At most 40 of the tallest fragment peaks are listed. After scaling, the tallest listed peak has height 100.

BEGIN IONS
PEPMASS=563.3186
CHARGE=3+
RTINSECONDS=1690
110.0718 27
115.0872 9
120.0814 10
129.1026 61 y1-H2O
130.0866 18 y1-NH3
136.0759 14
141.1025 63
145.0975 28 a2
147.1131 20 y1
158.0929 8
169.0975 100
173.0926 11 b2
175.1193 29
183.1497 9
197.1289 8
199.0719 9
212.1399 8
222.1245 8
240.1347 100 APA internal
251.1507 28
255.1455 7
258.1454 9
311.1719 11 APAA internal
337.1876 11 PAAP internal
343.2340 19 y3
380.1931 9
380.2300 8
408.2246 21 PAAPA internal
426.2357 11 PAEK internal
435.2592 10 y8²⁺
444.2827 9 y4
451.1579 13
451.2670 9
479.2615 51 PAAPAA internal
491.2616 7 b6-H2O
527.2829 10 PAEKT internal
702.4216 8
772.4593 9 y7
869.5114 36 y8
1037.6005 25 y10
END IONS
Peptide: TAPAAPAAPAPAEKTPVK, 0.90
Mods: none
Elemental formula: C76H126N20O23
Mass error: +2.1 ppm
Explained intensity: 54%
Backbone bonds with an ion: 7 of 17
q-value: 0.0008
Taxon: Mus musculus
Peptide ends: one end was not made by the enzyme

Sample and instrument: Source organism: Mus musculus. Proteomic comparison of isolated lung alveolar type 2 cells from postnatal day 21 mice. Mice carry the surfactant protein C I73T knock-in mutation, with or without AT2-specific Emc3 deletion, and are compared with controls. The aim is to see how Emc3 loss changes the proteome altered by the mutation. Sample conditions: strain: C57BL/6J; material: isolated lung alveolar type 2 cells; genotype: Sftpc I73T knock-in (I73T/CreERT). Digestion was done with trypsin. Precursors were fragmented using HCD; instrument: Q Exactive HF.